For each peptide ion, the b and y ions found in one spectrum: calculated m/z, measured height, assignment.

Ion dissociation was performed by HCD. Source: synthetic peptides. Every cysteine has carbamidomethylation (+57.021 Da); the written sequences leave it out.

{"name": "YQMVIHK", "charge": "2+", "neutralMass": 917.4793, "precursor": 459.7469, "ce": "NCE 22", "ms2": [[147.113, 9, "y(1)"], [284.172, 10, "y(2)"], [292.129, 52, "b(2)"], [378.215, 8, "y(6)++"], [397.256, 8, "y(3)"], [423.170, 5, "b(3)"], [496.324, 14, "y(4)"], [522.238, 4, "b(4)"], [627.365, 100, "y(5)"], [635.322, 2, "b(5)"], [755.423, 13, "y(6)"], [772.381, 7, "b(6)"]]}

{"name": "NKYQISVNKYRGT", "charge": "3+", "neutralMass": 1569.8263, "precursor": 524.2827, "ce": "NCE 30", "ms2": [[120.066, 7, "y(1)"], [136.074, 11, "immonium Y"], [243.145, 12, "b(2)"], [312.677, 4, "y(5)++"], [333.188, 4, "y(3)"], [367.695, 5, "b(6)++"], [369.698, 12, "y(6)++"], [406.208, 7, "b(3)"], [419.233, 4, "y(7)++"], [462.749, 11, "y(8)++"], [496.251, 26, "y(4)"], [519.291, 26, "y(9)++"], [534.267, 9, "b(4)"], [583.320, 19, "y(10)++"], [624.346, 14, "y(5)"], [647.351, 11, "b(5)"], [664.852, 100, "y(11)++"], [726.391, 2, "b(12)++"], [728.899, 11, "y(12)++"], [734.383, 11, "b(6)"], [738.389, 32, "y(6)"], [833.452, 4, "b(7)"], [837.458, 9, "y(7)"], [924.490, 14, "y(8)"], [1037.574, 9, "y(9)"]]}

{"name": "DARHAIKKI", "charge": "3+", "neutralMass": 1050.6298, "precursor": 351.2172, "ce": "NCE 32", "ms2": [[132.102, 30, "y(1)"], [187.071, 5, "b(2)"], [240.619, 56, "b(4)++"], [251.192, 2, "y(4)++"], [260.197, 44, "y(2)"], [276.138, 25, "b(5)++"], [286.710, 5, "y(5)++"], [332.680, 4, "b(6)++"], [343.172, 79, "b(3)"], [355.240, 2, "y(6)++"], [388.292, 33, "y(3)"], [396.727, 13, "b(7)++"], [433.290, 4, "y(7)++"], [460.775, 9, "b(8)++"], [480.231, 75, "b(4)"], [501.376, 6, "y(4)"], [551.268, 100, "b(5)"], [572.413, 6, "y(5)"], [664.353, 77, "b(6)"], [792.448, 47, "b(7)"]]}

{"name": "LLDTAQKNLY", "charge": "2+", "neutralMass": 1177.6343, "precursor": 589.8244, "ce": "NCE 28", "ms2": [[182.081, 44, "y(1)"], [227.175, 58, "b(2)"], [295.165, 17, "y(2)"], [342.202, 26, "b(3)"], [385.724, 1, "b(7)++"], [409.208, 2, "y(3)"], [442.745, 20, "b(8)++"], [443.250, 16, "b(4)"], [499.287, 12, "b(9)++"], [514.287, 6, "b(5)"], [533.282, 5, "y(9)++"], [537.303, 24, "y(4)"], [642.346, 7, "b(6)"], [665.362, 22, "y(5)"], [736.399, 24, "y(6)"], [770.441, 11, "b(7)"], [837.446, 28, "y(7)"], [884.484, 54, "b(8)"], [952.473, 100, "y(8)"], [997.568, 29, "b(9)"], [1065.557, 15, "y(9)"]]}

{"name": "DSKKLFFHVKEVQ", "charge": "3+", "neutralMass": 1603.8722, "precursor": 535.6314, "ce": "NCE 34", "ms2": [[147.076, 100, "y(1)"], [203.066, 5, "b(2)"], [246.145, 14, "y(2)"], [331.161, 3, "b(3)"], [360.208, 1, "b(6)++"], [370.208, 22, "y(6)++"], [433.742, 1, "b(7)++"], [443.743, 5, "y(7)++"], [459.256, 7, "b(4)"], [502.272, 25, "b(8)++"], [503.282, 20, "y(4)"], [517.277, 5, "y(8)++"], [551.806, 12, "b(9)++"], [572.340, 8, "b(5)"], [573.819, 10, "y(9)++"], [602.351, 21, "y(5)"], [615.853, 9, "b(10)++"], [637.866, 23, "y(10)++"], [680.375, 20, "b(11)++"], [701.914, 6, "y(11)++"], [719.409, 6, "b(6)"], [729.909, 17, "b(12)++"], [739.410, 16, "y(6)"], [745.430, 2, "y(12)++"], [866.477, 4, "b(7)"], [886.478, 3, "y(7)"], [1003.536, 4, "b(8)"], [1033.547, 3, "y(8)"], [1102.604, 5, "b(9)"]]}

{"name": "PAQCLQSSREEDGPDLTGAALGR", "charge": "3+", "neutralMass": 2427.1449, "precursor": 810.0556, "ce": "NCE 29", "ms2": [[169.097, 30, "b(2)"], [297.156, 52, "b(3)"], [416.262, 9, "y(4)"], [457.186, 21, "b(4)"], [485.769, 25, "y(10)++"], [544.320, 35, "y(6)"], [570.270, 18, "b(5)"], [643.793, 9, "b(11)++"], [645.368, 40, "y(7)"], [698.329, 10, "b(6)"], [701.307, 48, "b(12)++"], [729.818, 13, "b(13)++"], [758.452, 35, "y(8)"], [778.887, 9, "y(15)++"], [822.403, 24, "y(16)++"], [835.857, 16, "b(15)++"], [865.919, 42, "y(17)++"], [929.948, 43, "y(18)++"], [970.532, 19, "y(10)"], [986.490, 56, "y(19)++"], [1006.953, 10, "b(19)++"], [1027.553, 53, "y(11)"], [1066.505, 100, "y(20)++"], [1130.535, 86, "y(21)++"], [1142.580, 11, "y(12)"], [1157.537, 10, "b(10)"], [1166.053, 63, "y(22)++"]]}

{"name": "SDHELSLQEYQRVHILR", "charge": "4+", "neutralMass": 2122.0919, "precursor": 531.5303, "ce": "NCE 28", "ms2": [[175.119, 5, "y(1)"], [269.677, 2, "y(4)++"], [288.203, 3, "y(2)"], [335.146, 3, "b(6)++"], [340.125, 5, "b(3)"], [362.217, 5, "y(8)+++"], [391.688, 4, "b(7)++"], [397.261, 3, "y(6)++"], [401.287, 5, "y(3)"], [405.232, 4, "y(9)+++"], [447.918, 7, "y(10)+++"], [455.717, 3, "b(8)++"], [461.291, 14, "y(7)++"], [469.168, 11, "b(4)"], [485.612, 4, "y(11)+++"], [514.623, 2, "y(12)+++"], [538.346, 3, "y(4)"], [542.822, 52, "y(8)++"], [552.318, 1, "y(13)+++"], [582.252, 14, "b(5)"], [595.332, 1, "y(14)+++"], [607.344, 100, "y(9)++"], [641.018, 5, "y(15)+++"], [669.284, 38, "b(6)"], [671.373, 70, "y(10)++"], [727.915, 7, "y(11)++"], [743.850, 2, "b(12)++"], [771.431, 5, "y(12)++"], [782.368, 7, "b(7)"], [910.427, 3, "b(8)"], [1039.469, 2, "b(9)"]]}

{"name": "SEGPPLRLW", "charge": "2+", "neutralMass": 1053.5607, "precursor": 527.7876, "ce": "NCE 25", "ms2": [[205.097, 14, "y(1)"], [217.082, 55, "b(2)"], [274.103, 15, "b(3)"], [318.181, 9, "y(2)"], [342.713, 5, "y(5)++"], [369.201, 1, "b(7)++"], [371.156, 4, "b(4)"], [391.240, 100, "y(6)++"], [419.750, 83, "y(7)++"], [425.743, 2, "b(8)++"], [474.282, 10, "y(3)"], [484.272, 2, "y(8)++"], [581.293, 2, "b(6)"], [587.366, 7, "y(4)"], [684.419, 87, "y(5)"], [737.394, 7, "b(7)"], [781.472, 24, "y(6)"], [838.493, 98, "y(7)"], [850.478, 12, "b(8)"]]}

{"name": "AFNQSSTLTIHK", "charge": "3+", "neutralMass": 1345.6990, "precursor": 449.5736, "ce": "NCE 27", "ms2": [[147.113, 17, "y(1)"], [219.113, 52, "b(2)"], [249.655, 7, "y(4)++"], [284.172, 42, "y(2)"], [306.197, 8, "y(5)++"], [333.156, 7, "b(3)"], [356.721, 7, "y(6)++"], [397.256, 17, "y(3)"], [400.237, 7, "y(7)++"], [443.753, 17, "y(8)++"], [461.214, 5, "b(4)"], [498.303, 62, "y(4)"], [507.783, 15, "y(9)++"], [564.804, 99, "y(10)++"], [611.388, 35, "y(5)"], [638.338, 25, "y(11)++"], [712.435, 33, "y(6)"], [736.326, 2, "b(7)"], [799.467, 45, "y(7)"], [886.499, 100, "y(8)"], [1014.558, 8, "y(9)"]]}

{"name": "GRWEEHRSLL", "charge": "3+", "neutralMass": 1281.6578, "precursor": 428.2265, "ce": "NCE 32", "ms2": [[132.102, 81, "y(1)"], [214.130, 40, "b(2)"], [245.186, 5, "y(2)"], [265.130, 4, "b(4)++"], [313.193, 29, "y(5)++"], [377.714, 5, "y(6)++"], [398.180, 18, "b(6)++"], [400.209, 27, "b(3)"], [476.231, 86, "b(7)++"], [488.319, 63, "y(4)"], [519.747, 86, "b(8)++"], [529.252, 100, "b(4)"], [576.289, 37, "b(9)++"], [625.378, 64, "y(5)"], [658.294, 59, "b(5)"], [754.421, 13, "y(6)"], [795.353, 10, "b(6)"]]}

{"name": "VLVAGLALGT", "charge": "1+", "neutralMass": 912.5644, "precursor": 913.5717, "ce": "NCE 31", "ms2": [[213.160, 35, "b(2)"], [290.171, 9, "y(3)"], [312.228, 26, "b(3)"], [383.265, 27, "b(4)"], [440.287, 56, "b(5)"], [553.371, 61, "b(6)"], [624.408, 100, "b(7)"], [737.492, 16, "b(8)"], [794.513, 5, "b(9)"]]}

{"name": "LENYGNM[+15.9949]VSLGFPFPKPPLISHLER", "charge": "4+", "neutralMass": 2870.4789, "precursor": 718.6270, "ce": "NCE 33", "ms2": [[175.119, 11, "y(1)"], [243.134, 29, "b(2)"], [304.162, 2, "y(2)"], [321.172, 4, "y(5)++"], [357.177, 17, "b(3)"], [417.246, 4, "y(3)"], [482.782, 8, "y(8)++"], [510.965, 6, "y(13)+++"], [520.240, 3, "b(4)"], [531.309, 100, "y(9)++"], [554.305, 7, "y(4)"], [559.987, 2, "y(14)+++"], [577.262, 2, "b(5)"], [595.356, 4, "y(10)++"], [641.337, 17, "y(5)"], [643.883, 28, "y(11)++"], [691.305, 7, "b(6)"], [717.417, 6, "y(12)++"], [754.421, 7, "y(6)"], [765.943, 40, "y(13)++"], [838.340, 7, "b(7)"], [839.477, 9, "y(14)++"], [867.505, 4, "y(7)"], [867.988, 25, "y(15)++"], [924.530, 10, "y(16)++"], [964.557, 15, "y(8)"], [968.046, 28, "y(17)++"], [1017.580, 8, "y(18)++"], [1061.610, 75, "y(9)"], [1189.705, 4, "y(10)"], [1286.758, 21, "y(11)"], [1433.826, 3, "y(12)"], [1530.879, 5, "y(13)"]]}

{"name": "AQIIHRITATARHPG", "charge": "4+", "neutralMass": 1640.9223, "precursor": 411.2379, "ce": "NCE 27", "ms2": [[173.092, 81, "y(2)"], [200.103, 41, "b(2)"], [310.151, 2, "y(3)"], [313.187, 5, "b(3)"], [319.672, 3, "y(6)++"], [360.540, 6, "y(10)+++"], [405.714, 3, "y(8)++"], [406.227, 48, "y(11)+++"], [443.921, 56, "y(12)+++"], [466.252, 3, "y(4)"], [481.616, 100, "y(13)+++"], [490.620, 9, "b(13)+++"], [524.302, 11, "y(14)+++"], [537.289, 5, "y(5)"], [540.307, 15, "y(10)++"], [608.837, 91, "y(11)++"], [638.337, 10, "y(6)"], [665.379, 39, "y(12)++"], [666.897, 6, "b(12)++"], [709.374, 7, "y(7)"], [810.422, 4, "y(8)"]]}